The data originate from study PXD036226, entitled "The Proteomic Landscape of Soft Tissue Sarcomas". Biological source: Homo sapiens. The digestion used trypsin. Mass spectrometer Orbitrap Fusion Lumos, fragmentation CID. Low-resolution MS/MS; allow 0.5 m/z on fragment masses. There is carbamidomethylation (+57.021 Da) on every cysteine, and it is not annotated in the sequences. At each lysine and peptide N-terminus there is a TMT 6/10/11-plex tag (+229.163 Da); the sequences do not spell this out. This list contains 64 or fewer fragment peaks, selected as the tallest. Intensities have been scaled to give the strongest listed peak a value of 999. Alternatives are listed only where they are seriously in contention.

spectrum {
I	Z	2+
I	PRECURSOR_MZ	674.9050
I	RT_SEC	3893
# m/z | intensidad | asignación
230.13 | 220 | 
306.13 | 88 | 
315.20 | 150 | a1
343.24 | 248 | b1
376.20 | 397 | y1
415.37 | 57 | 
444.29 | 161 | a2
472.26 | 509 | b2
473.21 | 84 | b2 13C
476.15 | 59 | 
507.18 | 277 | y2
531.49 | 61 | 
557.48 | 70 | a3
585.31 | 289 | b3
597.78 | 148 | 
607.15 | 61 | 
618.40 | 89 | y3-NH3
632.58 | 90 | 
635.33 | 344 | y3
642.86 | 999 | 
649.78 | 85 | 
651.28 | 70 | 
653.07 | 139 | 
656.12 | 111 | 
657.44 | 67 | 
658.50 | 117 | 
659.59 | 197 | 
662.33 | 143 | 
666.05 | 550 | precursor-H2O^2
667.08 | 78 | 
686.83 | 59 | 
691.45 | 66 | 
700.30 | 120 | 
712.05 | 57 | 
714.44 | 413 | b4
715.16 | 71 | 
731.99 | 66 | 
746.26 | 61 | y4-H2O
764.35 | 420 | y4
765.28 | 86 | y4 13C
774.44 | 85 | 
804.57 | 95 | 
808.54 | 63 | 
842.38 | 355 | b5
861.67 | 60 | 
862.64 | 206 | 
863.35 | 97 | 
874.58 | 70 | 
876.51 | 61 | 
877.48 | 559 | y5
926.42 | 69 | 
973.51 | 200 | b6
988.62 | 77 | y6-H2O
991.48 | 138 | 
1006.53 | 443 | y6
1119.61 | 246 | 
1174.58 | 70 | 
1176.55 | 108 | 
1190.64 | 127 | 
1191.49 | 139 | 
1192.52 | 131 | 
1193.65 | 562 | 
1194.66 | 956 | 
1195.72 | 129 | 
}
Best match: LEIEQMK
Assignment confidence: very high, 99%
Formula: C54[13C]8H107N11[15N]2O17S
Calculated monoisotopic mass: 1347.7838 Da
Precursor error: +8.7 ppm
Explained intensity: 47%
Backbone bonds with an ion: 6 of 6
Organism: Homo sapiens
Precursor neutral mass: 1347.795 Da